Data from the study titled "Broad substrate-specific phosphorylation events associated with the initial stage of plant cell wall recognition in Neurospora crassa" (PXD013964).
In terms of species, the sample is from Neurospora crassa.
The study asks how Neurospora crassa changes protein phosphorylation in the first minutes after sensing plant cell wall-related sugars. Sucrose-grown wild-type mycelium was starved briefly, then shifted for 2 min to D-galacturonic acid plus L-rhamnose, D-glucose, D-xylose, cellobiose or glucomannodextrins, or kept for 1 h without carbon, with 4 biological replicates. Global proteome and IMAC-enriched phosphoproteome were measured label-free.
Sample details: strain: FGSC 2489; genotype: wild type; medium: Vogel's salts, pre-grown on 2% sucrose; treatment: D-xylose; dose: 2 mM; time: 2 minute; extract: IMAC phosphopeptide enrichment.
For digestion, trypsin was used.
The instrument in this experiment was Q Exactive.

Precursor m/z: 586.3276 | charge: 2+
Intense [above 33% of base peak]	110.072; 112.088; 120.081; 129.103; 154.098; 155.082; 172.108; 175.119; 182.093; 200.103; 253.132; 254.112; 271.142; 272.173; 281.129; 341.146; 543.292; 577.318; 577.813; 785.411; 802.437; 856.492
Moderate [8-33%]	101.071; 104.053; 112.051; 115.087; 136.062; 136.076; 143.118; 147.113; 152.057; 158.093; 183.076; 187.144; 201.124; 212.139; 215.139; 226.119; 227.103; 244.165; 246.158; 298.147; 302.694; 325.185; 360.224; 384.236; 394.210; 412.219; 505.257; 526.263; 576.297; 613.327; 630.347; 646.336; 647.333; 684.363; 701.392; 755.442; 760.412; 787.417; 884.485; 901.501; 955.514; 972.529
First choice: QAAVTAAMRPR
Confidence in the match: highly likely, 90%
Modified residues: none
Calculated monoisotopic mass: 1170.6292 Da
Intensity explained: 49%
Backbone bonds with an ion: 8 of 10
Protein: C2H2 transcription factor (NCU09496, Q7S009)
Position in protein: 158-168
Organism: Neurospora crassa
Interpreted peaks: a1 (101.071); immonium M (104.053); immonium R-NH3 (112.088); y1-NH3 (158.093); a2 (172.108); y1 (175.119); b2-H2O (182.093); b2-NH3 (183.076); b2 (200.103); int. VT (201.124); b3-H2O (253.132); b3-NH3 (254.112); b3 (271.142); y2 (272.173); parent-H2O²⁺ (577.318); parent-NH3²⁺ (577.813); b7 (613.327); y5 (630.347); y6-NH3 (684.363); y6 (701.392); y7-NH3 (785.411); y7 (802.437); y8-NH3 (884.485); y8 (901.501); y9-NH3 (955.514); y9 (972.529)